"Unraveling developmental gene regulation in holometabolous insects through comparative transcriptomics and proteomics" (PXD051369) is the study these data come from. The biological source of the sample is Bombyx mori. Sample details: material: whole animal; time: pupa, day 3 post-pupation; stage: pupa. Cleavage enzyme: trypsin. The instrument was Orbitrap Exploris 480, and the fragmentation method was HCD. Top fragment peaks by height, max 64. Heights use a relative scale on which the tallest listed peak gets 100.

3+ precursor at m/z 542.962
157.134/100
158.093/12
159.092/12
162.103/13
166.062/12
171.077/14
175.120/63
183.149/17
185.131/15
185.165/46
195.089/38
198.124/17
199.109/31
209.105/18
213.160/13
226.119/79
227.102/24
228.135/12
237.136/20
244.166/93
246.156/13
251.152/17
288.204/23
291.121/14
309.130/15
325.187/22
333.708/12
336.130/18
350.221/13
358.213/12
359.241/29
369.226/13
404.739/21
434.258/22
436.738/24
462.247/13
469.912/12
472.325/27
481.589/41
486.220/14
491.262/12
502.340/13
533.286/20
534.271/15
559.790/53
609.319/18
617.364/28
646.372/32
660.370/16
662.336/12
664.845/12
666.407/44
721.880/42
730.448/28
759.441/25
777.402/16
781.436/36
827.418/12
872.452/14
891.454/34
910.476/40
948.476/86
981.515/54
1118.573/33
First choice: ALPQVHAEN(+0.98)GHIIAR, probability 0.99
PTMs: deamidation on N9
Theoretical neutral mass: 1625.8638 Da
Explained intensity: 43%
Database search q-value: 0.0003
Precursor neutral mass: 1625.864 Da
Ions assigned: 175.12: y1; 246.16: y2; 359.24: y3; 472.33: y4; 666.41: y6; 333.71: y6^2+; 781.44: y7; 910.48: y8; 981.52: y9; 491.26: y9^2+; 1118.57: y10; 559.79: y10^2+; 609.32: y11^2+; 721.88: y13^2+; 481.59: y13^3+; 185.13: b2; 646.37: b6; 158.09: y1-17; 664.85: y12-17^2+; 157.13: a2; 325.19: internal PQV; 462.25: internal PQVH; 533.29: internal PQVHA